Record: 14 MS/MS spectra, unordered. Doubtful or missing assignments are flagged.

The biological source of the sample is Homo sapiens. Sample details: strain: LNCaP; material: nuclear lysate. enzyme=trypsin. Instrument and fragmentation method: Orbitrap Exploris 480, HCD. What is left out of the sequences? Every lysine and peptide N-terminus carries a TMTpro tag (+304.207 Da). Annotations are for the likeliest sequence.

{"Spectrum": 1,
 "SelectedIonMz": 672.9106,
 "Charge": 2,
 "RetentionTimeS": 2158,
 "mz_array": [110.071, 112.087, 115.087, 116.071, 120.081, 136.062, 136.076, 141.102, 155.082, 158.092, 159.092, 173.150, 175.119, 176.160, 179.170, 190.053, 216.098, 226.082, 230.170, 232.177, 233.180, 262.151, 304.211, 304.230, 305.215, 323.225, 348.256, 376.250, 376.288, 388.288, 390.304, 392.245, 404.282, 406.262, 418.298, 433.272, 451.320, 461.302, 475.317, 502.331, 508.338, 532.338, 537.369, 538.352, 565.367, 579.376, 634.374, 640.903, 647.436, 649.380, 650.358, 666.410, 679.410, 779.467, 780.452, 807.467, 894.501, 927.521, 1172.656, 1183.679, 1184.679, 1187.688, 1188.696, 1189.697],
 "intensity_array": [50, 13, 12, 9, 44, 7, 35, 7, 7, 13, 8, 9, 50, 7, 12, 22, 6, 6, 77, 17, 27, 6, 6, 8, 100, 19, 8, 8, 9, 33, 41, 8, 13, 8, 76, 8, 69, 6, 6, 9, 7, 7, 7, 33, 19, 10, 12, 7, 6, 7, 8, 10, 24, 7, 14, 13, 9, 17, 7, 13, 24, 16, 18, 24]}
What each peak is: none
Match: unassigned

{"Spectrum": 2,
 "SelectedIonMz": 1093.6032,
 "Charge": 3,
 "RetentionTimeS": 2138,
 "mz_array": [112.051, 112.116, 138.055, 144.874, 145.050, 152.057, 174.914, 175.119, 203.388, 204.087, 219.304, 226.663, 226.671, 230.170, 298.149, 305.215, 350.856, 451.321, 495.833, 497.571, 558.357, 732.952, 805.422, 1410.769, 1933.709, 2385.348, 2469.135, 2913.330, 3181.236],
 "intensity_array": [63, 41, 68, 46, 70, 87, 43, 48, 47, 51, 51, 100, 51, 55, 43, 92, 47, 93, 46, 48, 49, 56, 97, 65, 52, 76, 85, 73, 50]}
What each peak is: none
Match: no peptide assigned

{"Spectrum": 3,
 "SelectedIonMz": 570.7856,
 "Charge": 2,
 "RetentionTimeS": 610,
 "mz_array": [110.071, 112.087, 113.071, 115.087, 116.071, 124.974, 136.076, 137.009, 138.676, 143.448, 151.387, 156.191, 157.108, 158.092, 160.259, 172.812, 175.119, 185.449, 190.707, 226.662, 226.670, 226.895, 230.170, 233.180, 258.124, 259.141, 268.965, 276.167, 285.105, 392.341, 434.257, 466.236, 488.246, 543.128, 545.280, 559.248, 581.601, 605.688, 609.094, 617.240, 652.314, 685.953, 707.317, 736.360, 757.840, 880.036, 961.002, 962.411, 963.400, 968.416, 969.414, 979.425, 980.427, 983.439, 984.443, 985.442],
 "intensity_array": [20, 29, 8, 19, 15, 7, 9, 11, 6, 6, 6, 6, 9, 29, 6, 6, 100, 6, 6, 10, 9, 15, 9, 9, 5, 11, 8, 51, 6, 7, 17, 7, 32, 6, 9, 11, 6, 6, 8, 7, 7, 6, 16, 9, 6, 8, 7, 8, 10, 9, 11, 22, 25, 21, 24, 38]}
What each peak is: 175.12 = y1 +R, 276.17 = y2 +T, 707.32 = y6, 434.26 = b1 +E, 736.36 = b4 +MNG, 157.11 = y1-H2O, 158.09 = y1-NH3, 259.14 = y2-NH3, 559.25 = y5-NH3, 112.09 = imm R-NH3
Match: EMNGETR - 0.55; something else - 0.45

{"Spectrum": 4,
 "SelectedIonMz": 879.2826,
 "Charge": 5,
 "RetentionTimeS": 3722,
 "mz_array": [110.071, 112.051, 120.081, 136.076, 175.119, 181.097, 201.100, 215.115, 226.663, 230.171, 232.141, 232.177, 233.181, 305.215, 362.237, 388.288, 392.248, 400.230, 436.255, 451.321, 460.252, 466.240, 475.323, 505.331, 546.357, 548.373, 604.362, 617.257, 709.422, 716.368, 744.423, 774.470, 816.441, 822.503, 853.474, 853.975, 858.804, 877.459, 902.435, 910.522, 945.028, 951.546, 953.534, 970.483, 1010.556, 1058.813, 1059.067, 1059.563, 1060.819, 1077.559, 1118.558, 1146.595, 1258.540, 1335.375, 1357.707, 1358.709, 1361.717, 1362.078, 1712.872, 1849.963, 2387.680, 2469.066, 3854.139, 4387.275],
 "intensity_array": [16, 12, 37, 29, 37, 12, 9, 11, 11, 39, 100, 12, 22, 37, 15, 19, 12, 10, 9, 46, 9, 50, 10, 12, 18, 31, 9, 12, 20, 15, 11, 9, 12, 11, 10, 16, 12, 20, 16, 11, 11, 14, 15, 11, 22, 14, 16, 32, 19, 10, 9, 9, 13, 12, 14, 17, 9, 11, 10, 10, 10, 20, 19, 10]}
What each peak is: none
Match: unidentified

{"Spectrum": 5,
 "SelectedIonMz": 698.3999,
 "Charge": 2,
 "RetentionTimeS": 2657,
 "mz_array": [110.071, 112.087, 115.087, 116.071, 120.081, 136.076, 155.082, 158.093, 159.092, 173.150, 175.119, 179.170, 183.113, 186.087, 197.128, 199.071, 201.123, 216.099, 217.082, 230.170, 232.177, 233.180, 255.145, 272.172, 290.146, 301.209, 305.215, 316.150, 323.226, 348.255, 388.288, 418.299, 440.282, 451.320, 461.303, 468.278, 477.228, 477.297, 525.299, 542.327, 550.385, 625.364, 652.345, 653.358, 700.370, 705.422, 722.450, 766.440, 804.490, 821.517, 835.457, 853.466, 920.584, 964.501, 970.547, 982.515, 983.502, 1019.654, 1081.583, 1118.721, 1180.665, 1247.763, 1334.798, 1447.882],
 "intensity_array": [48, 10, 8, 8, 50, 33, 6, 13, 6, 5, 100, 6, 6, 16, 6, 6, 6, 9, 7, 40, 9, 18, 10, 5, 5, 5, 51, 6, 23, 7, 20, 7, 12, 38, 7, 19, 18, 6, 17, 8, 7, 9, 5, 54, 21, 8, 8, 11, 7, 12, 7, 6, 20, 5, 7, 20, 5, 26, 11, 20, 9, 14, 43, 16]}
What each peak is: none
Match: unknown

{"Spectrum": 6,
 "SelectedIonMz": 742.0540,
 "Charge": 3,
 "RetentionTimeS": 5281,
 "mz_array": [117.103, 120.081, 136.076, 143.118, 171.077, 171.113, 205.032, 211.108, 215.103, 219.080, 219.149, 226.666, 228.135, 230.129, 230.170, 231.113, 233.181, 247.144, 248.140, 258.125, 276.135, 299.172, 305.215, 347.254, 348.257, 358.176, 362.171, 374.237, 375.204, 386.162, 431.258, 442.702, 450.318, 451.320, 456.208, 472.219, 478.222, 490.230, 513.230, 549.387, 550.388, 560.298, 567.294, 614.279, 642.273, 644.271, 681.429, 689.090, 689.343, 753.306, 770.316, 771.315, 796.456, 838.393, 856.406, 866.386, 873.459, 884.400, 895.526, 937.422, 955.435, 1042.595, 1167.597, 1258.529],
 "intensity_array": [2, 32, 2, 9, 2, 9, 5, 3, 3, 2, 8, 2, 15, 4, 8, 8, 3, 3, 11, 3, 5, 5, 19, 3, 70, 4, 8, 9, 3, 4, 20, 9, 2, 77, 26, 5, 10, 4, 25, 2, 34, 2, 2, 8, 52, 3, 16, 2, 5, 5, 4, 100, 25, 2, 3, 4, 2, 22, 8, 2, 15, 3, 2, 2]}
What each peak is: none
Match: no reliable match

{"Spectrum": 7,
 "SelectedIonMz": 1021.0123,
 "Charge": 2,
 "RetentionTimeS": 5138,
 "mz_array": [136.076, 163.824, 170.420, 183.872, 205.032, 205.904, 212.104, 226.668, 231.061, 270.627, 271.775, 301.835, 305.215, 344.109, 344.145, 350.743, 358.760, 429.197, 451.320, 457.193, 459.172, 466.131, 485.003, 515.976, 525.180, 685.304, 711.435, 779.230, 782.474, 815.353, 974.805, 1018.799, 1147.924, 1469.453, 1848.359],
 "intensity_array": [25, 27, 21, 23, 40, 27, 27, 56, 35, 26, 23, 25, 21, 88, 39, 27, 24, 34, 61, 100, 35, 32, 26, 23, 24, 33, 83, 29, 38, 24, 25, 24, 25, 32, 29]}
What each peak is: none
Match: unknown

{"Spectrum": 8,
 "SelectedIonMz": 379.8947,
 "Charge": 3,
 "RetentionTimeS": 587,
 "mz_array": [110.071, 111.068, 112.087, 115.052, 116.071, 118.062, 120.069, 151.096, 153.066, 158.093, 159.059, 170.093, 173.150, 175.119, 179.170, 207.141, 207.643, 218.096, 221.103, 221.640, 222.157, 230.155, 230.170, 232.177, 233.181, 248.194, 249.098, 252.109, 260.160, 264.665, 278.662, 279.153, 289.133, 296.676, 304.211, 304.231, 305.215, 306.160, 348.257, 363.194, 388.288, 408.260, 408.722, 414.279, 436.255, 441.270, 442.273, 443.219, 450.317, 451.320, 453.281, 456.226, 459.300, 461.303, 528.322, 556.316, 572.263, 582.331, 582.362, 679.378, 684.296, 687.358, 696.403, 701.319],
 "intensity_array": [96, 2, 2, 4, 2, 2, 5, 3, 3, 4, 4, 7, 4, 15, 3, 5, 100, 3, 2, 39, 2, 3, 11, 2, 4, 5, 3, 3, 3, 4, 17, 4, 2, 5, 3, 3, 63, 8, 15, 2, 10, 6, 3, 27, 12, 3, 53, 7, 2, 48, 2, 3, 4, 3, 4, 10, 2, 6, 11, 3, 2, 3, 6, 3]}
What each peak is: none
Match: no reliable match

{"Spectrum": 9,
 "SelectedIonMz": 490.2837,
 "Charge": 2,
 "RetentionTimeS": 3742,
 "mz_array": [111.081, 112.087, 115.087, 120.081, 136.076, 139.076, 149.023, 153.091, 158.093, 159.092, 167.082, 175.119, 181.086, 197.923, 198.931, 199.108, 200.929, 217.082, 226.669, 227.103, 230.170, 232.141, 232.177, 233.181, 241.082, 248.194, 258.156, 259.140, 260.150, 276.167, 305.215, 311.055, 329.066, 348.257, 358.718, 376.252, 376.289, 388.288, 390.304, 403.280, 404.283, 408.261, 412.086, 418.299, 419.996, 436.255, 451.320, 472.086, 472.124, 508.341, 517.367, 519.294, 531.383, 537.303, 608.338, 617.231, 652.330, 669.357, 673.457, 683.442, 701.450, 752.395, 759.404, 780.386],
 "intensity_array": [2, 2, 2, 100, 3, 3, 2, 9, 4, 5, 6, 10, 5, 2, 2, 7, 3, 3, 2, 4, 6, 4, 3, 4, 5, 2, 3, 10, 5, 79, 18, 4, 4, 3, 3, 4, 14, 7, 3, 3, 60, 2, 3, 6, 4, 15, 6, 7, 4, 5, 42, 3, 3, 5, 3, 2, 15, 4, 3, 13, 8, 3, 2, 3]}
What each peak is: none
Match: no confident match

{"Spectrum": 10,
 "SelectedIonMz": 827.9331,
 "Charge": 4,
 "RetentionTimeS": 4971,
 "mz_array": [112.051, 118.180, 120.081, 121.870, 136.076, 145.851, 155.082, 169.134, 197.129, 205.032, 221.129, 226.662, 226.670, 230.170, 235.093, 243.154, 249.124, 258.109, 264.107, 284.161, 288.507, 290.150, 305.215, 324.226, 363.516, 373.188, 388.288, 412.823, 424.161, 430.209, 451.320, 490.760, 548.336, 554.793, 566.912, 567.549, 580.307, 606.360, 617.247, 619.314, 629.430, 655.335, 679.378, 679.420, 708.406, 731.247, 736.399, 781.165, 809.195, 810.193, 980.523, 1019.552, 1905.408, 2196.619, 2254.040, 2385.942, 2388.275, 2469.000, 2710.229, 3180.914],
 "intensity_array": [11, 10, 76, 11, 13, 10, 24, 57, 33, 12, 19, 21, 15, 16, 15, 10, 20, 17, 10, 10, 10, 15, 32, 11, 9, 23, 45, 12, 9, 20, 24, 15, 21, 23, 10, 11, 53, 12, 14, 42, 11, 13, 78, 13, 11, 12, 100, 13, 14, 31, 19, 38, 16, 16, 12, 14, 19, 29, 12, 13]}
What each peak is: none
Match: no reliable match

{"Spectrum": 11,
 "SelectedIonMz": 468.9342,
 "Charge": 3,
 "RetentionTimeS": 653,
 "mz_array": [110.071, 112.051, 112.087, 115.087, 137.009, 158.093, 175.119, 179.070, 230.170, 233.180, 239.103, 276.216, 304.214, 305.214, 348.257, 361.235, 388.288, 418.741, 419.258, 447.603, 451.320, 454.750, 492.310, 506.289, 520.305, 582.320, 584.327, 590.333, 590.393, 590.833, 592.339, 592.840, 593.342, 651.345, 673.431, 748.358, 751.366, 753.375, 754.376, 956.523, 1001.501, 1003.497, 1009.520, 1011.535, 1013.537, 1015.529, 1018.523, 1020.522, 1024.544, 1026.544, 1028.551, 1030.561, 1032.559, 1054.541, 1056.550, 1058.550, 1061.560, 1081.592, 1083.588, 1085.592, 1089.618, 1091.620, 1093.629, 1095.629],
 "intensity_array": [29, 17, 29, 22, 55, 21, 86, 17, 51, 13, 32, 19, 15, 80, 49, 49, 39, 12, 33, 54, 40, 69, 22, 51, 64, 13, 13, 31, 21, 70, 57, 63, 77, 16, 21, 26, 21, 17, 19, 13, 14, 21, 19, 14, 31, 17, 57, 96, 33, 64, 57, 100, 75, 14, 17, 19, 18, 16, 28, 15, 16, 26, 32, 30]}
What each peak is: 175.12 = y1 +R, 956.52 = y8, 1013.54 = y9 +G, 506.29 = b3 +SGG, 1030.56 = b7, 158.09 = y1-NH3, 112.09 = imm R-NH3, 305.21 = whole tag
Match: SGGTYFLISR - 0.40; something else - 0.60

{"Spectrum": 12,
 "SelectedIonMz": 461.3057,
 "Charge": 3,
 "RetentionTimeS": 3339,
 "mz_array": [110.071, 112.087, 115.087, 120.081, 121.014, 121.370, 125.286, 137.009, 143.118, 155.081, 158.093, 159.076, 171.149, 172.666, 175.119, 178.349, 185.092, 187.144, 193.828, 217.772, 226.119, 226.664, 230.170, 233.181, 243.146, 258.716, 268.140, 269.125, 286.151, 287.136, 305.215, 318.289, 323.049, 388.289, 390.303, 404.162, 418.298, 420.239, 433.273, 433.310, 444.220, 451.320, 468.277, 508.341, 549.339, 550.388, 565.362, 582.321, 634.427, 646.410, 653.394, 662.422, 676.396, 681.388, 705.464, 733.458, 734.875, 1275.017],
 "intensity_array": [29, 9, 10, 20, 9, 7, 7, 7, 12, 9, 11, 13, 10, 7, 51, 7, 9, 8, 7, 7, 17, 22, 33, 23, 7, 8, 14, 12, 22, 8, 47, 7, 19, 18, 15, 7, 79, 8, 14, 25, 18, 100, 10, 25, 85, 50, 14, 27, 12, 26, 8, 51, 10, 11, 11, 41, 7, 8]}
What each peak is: 451.32 = y1 +K, 550.39 = y2 +V, 418.30 = b1 +L, 549.34 = b2 +M, 662.42 = b3 +L, 733.46 = b4 +A, 433.31 = y1-H2O, 390.30 = a1, 634.43 = a3, 705.46 = a4, 305.22 = whole tag
Match: LMLAVVK - 0.95
Matched intensity: 44%
Backbone bonds with an ion: 6 of 6
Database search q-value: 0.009
Protein match: Annexin A6 (ANXA6, P08133)

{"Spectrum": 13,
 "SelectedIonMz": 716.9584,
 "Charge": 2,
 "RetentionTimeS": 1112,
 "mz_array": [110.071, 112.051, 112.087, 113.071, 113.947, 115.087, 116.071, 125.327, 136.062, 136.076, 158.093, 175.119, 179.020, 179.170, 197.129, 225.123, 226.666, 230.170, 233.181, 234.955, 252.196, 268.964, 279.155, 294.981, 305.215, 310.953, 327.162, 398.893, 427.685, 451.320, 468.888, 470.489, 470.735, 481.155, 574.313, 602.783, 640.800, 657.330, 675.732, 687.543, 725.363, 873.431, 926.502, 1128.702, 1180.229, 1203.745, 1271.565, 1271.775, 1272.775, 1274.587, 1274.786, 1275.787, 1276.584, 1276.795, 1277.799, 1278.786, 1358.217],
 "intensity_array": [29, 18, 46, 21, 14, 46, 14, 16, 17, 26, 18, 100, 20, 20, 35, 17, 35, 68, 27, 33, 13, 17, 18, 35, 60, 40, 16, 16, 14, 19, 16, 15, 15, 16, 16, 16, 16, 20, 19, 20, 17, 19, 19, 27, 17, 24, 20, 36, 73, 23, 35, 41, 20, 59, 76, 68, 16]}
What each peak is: none
Match: no reliable match

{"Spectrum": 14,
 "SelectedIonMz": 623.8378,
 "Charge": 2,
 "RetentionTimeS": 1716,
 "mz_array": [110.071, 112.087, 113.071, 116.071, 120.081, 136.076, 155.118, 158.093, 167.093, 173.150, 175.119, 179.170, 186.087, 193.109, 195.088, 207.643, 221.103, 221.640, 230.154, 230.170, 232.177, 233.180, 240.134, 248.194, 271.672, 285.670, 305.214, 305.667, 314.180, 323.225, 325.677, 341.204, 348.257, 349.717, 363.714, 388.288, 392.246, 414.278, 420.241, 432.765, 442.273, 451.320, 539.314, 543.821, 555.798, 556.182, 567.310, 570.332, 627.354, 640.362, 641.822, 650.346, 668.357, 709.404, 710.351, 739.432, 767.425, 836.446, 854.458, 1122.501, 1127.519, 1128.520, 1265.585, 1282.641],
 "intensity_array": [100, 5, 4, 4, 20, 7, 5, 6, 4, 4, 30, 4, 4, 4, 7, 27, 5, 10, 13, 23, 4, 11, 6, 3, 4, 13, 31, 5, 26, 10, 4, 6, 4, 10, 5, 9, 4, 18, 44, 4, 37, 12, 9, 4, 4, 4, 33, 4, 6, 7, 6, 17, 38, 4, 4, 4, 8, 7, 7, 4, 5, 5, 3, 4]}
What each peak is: none
Match: unassigned